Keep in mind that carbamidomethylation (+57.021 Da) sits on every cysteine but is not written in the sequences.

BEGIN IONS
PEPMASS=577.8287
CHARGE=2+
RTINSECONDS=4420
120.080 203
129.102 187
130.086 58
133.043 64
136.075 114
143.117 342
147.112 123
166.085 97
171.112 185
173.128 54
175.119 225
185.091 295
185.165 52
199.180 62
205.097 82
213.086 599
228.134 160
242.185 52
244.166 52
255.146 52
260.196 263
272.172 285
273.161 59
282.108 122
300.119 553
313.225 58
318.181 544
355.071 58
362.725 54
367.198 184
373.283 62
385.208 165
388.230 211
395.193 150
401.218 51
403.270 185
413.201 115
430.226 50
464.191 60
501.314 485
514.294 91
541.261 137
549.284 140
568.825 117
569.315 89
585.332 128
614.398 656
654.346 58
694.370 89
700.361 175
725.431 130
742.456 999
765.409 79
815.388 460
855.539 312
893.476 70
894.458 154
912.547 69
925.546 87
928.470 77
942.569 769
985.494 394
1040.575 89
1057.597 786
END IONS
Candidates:
1. PDSLQLINVR: firm, 99%
Mods: none; Theoretical neutral mass: 1153.6455 Da; Precursor mass error: -2.3 ppm; Matched intensity: 57%; Protein match: Interphotoreceptor matrix proteoglycan 2 (IMPG2, Q9BZV3); Location: 377-386; Protein's organism: Homo sapiens; Measured neutral mass: 1153.643 Da; Cleavage: one end was not made by the enzyme; Order taken from the database: N8-V9
Matched peaks: y1 (175.119); y3 (388.230); y4 (501.314); y5 (614.398); y6 (742.456); y7 (855.539); y8 (942.569); y9 (1057.597); b2 (213.086); b3 (300.119); b4 (413.201); b5 (541.261); b6 (654.346); y6-NH3 (725.431); y8-NH3 (925.546); y9-NH3 (1040.575); b3-H2O (282.108); b4-H2O (395.193); a2 (185.091); a4 (385.208); p-H2O^2 (568.825); p-NH3^2 (569.315); internal IN (228.134)

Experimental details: The sample derives from Homo sapiens. Conditions of this sample: material: retinal pigment epithelium, organelle-enriched fraction; clinical group: early AMD (Minnesota Grading System stage 2). Protein digestion was performed with trypsin. Tandem mass spectra were obtained on Orbitrap Fusion Lumos.